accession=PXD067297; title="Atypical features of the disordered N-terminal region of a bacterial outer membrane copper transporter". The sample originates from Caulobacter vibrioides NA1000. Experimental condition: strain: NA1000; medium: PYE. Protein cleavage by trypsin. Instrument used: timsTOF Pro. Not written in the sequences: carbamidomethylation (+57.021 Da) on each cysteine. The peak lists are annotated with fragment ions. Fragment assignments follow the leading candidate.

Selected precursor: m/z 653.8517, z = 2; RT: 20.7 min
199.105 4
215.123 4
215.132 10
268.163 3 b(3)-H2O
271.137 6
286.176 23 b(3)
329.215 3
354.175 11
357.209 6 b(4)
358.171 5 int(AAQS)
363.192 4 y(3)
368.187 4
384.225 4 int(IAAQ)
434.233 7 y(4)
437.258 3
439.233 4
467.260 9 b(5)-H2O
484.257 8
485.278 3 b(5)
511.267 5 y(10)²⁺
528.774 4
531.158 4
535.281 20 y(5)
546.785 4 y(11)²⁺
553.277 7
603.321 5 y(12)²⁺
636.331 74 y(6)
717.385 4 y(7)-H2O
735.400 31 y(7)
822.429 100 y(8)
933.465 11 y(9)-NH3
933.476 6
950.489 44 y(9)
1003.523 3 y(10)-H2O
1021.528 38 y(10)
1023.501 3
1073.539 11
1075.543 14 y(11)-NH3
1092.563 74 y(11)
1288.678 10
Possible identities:
* TIAAQSVTTATSR, 0.99
Calculated mass: 1305.6888 Da
Precursor error: +0.0 ppm
Explained intensity: 83%
Bond coverage: 10 of 12
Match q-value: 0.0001
Protein match: Cation pump-linked membrane protein fixH (fixH, A0A0H3C9G3)